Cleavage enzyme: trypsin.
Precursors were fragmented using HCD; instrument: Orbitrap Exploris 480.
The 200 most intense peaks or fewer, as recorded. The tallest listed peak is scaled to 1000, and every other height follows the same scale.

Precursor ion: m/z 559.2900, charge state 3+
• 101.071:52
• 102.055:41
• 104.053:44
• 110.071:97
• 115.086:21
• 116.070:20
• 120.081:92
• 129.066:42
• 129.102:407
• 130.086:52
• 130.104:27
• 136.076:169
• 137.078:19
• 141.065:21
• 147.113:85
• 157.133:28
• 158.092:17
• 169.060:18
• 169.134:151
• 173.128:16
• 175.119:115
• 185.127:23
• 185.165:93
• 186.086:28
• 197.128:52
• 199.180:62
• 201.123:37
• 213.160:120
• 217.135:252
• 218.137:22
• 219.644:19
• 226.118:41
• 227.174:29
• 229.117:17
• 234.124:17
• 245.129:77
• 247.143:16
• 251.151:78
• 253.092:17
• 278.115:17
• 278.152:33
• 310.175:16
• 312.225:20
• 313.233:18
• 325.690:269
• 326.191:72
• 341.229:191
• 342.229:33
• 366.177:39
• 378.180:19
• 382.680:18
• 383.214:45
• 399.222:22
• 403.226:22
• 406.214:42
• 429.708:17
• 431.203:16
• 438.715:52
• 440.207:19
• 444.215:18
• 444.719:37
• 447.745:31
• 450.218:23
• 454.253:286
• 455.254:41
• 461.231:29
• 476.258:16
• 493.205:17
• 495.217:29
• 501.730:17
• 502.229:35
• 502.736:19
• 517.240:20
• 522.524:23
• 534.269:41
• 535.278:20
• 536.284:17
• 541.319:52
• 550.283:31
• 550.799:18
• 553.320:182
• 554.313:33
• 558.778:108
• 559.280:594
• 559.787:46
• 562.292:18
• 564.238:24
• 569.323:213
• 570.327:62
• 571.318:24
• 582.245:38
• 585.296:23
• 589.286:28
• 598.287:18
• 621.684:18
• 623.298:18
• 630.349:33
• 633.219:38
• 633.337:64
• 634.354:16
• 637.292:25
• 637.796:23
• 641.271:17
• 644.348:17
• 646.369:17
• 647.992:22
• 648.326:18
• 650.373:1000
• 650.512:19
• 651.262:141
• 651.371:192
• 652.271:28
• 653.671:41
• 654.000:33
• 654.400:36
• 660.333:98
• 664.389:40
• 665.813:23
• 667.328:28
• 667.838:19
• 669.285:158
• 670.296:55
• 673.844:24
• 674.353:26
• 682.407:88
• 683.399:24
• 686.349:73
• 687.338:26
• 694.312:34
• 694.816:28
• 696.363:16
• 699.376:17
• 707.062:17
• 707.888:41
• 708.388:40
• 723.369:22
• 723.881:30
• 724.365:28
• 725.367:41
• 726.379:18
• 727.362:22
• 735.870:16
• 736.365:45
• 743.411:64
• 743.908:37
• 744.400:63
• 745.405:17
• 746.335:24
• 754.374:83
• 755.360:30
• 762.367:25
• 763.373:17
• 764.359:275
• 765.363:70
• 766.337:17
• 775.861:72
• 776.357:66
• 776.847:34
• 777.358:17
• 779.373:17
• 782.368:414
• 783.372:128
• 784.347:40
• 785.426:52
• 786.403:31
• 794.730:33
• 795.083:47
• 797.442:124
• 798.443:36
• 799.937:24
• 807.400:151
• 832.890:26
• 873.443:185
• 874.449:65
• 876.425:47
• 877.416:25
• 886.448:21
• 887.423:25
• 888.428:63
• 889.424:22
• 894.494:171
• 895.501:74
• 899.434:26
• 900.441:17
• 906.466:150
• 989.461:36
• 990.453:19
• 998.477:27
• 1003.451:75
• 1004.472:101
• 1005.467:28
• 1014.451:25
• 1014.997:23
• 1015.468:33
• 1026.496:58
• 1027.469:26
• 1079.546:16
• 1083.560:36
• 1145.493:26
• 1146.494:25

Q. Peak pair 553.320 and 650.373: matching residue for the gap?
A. For a gap of 97.053, the match is proline (P), with residue mass 97.053.

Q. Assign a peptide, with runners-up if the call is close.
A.
1. LHDESSLPFPVAAHR (0.99)

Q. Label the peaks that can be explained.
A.
175.119 → y1
383.214 → y3
454.253 → y4
553.320 → y5
650.373 → y6
325.690 → y6^2+
797.442 → y7
399.222 → y7^2+
894.494 → y8
251.151 → b2
366.177 → b3
495.217 → b4
669.285 → b6
782.368 → b7
1026.496 → b9
158.092 → y1-NH3
564.238 → b5-H2O
764.359 → b7-H2O
382.680 → b7-H2O^2+
673.844 → b13-H2O^2+
754.374 → a7
169.134 → int. PV-CO
173.128 → int. SL-CO
197.128 → int. PV
201.123 → int. SL
217.135 → int. PF-CO
245.129 → int. PF
253.092 → int. HD
102.055 → imm(E)
110.071 → imm(H)
120.081 → imm(F)
218.137 → int. PF-CO M+1
326.191 → y6^2+ M+1
455.254 → y4 M+1
651.371 → y6 M+1
765.363 → b7-H2O M+1
783.372 → b7 M+1
798.443 → y7 M+1
895.501 → y8 M+1
Likely also present: RAIPMIYNKMDHEVQGAMK [z=4] - y1 147.113, y2 278.152, b3 341.229, y4 406.214, y5 534.269, b5 569.323, y6 633.337, b6 682.407